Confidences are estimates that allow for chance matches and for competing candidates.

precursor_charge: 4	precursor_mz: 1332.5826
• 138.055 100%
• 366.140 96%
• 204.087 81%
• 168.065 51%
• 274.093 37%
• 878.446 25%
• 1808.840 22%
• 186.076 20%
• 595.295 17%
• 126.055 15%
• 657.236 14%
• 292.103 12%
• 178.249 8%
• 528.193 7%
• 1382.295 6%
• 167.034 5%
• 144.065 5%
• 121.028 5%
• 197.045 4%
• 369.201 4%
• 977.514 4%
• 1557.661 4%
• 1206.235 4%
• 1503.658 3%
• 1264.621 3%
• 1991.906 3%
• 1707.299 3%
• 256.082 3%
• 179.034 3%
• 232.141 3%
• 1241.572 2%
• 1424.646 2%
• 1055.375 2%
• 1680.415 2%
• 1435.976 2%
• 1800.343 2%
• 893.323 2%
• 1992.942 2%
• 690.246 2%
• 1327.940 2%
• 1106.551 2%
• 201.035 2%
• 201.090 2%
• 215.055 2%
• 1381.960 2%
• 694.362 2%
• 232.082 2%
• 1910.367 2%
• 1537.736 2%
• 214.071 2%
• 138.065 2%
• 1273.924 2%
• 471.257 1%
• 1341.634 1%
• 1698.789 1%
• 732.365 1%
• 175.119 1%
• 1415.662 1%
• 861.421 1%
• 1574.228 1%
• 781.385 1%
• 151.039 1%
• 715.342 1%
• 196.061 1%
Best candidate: SLGNVNFTVSAEALESQELC[+57.0215]GTEVPSVPEHGR with an N-glycan of about 1914 Da, composition not settled (strong, 90%)
Observed mass: 5326.301 Da
Fragment annotation: 138.055 HexNAc fragment, 144.065 HexNAc fragment, 168.065 HexNAc-2H2O, 175.119 y1, 186.076 HexNAc-H2O, 204.087 HexNAc, 232.141 y2, 274.093 NeuAc-H2O, 292.103 NeuAc, 366.140 HexHexNAc, 369.201 y3, 471.257 b5, 528.193 Hex2HexNAc, 595.295 y5, 657.236 HexHexNAcNeuAc, 694.362 y6, 715.342 b7-NH3, 732.365 b7, 781.385 y7, 861.421 y8-NH3, 878.446 y8, 977.514 y9, 1106.551 y10, 1206.235 Y1^3, 1241.572 y23^2, 1264.621 y12, 1273.924 Y2^3, 1327.940 Y3^3, 1341.634 y25^2, 1381.960 Y4^3, 1382.295 Y4^3 13C, 1424.646 y13, 1435.976 Y5^3, 1537.736 y14, 1707.299 Y0^2, 1808.840 Y1^2, 1910.367 Y2^2, 1992.942 y18-H2O

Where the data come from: Organism of origin: Homo sapiens. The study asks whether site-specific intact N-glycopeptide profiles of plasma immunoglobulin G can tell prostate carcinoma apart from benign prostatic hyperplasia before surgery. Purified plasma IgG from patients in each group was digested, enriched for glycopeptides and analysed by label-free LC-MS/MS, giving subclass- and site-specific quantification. Experimental condition: material: blood plasma, purified IgG; clinical group: prostate carcinoma; extract: HILIC N-glycopeptide enrichment. The proteins were cleaved with trypsin. Instrument: Orbitrap Fusion Lumos; fragmentation: HCD.